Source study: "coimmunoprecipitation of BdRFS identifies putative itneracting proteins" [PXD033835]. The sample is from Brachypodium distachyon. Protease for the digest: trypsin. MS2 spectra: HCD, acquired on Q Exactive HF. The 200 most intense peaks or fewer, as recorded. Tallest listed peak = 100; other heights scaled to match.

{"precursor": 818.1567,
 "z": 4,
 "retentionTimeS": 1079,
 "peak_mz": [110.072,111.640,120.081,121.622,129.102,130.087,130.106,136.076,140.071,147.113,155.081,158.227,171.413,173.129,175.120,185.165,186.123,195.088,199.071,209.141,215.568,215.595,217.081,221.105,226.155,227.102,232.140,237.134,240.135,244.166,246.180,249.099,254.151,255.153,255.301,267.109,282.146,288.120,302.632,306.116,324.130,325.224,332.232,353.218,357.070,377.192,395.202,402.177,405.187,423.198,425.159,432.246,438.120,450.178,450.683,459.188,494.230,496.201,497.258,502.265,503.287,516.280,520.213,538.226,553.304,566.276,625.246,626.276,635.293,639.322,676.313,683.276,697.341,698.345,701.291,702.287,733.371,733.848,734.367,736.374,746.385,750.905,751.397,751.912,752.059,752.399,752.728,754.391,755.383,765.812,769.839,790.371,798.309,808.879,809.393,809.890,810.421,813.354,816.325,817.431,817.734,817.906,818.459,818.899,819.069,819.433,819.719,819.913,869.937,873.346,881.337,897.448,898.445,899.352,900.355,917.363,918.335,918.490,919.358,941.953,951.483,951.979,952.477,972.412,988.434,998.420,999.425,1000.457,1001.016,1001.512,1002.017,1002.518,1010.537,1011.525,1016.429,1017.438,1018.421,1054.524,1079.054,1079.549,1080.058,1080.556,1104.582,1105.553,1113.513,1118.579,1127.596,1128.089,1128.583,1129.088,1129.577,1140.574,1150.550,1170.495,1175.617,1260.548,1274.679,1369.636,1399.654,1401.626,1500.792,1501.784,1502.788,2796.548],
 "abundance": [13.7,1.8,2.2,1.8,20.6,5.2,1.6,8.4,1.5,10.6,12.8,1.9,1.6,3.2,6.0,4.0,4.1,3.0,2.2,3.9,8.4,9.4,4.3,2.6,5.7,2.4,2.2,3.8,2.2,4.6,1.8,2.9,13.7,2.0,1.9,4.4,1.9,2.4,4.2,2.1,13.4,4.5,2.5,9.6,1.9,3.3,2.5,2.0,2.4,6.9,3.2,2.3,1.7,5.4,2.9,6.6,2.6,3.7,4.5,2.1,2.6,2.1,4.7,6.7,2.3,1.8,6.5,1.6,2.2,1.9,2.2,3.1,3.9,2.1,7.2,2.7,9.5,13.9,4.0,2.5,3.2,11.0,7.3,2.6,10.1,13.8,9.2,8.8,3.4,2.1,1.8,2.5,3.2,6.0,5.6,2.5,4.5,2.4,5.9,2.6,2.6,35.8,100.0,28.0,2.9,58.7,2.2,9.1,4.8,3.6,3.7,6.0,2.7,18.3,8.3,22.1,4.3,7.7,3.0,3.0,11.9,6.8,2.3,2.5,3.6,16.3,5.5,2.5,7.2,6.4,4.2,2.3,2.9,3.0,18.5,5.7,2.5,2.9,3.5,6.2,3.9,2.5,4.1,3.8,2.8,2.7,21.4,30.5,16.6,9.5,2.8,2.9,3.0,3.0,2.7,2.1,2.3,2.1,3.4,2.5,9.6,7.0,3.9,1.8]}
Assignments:
1128.089	y21 2+ isotope
917.363	b8
1127.596	y21 2+
129.102	y1-H2O
1016.429	b9
899.352	b8-H2O
1128.583	y21 2+ 2nd isotope
998.420	b9-H2O
752.399	y21 3+ isotope
254.151	internal VPG
110.072	imm H
324.130	b3
155.081	internal PG
951.483	y17 2+
750.905	y14 2+
147.113	y1
752.059	y21 3+
353.218	internal VPGV
1500.792	y14
1129.088	y21 2+ 3rd isotope
733.371	y6
752.728	y21 3+ 2nd isotope
136.076	imm Y
900.355	b8-H2O isotope
918.490	y8
1001.016	y18 2+
701.291	b6
1501.784	y14 isotope
423.198	b4
951.979	y17 2+ isotope
538.226	b5
459.188	b8 2+
1001.512	y18 2+ isotope
1079.549	y20 2+ isotope
816.325	b7
1017.438	b9 isotope
999.425	b9-H2O isotope
450.178	b8-H2O 2+
130.087	y1-NH3
869.937	y16 2+
520.213	b5-H2O
810.421	y15-H2O 2+
217.081	internal DT
1002.017	y18 2+ 2nd isotope
1104.582	y10
186.123	internal GK
1502.788	y14 2nd isotope
1080.058	y20 2+ 2nd isotope
209.141	internal HV-CO
237.134	internal HV
988.434	a9
1079.054	y20 2+
798.309	b7-H2O
683.276	b6-H2O
195.088	internal GH
1170.495	b11
450.683	b8-H2O 2+ isotope
1175.617	y11
1118.579	y21-H2O 2+
503.287	y4
1080.556	y20 2+ 3rd isotope
395.202	a4
227.102	internal PE
405.187	b4-H2O
1274.679	y12
952.477	y17 2+ 2nd isotope
1002.518	y18 2+ 3rd isotope
635.293	b12 2+
199.071	internal DT-H2O
306.116	b3-H2O
516.280	internal PGVVY
402.177	internal YTH
255.153	internal VPG isotope
246.180	y2
626.276	b12-H2O 2+
130.106	y1-H2O isotope
Putative IDs:
1. EGHVDYDTVPGVVYTHPEVASVGKTEEQVK - secure, 99%
Modifications: none
Molecular formula: C144H221N37O50
Matched intensity: 52%
Backbone bonds with an ion: 21 of 29
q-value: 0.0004
Source protein: Dihydrolipoyl dehydrogenase (LOC100830109, I1HLI3)
Organism: Brachypodium distachyon
Observed mass: 3268.598 Da
Residues the ladder does not order: E1-H3, T15-H16, P17-E18, S21-V22, G23-K24, T25-E26, E27-Q28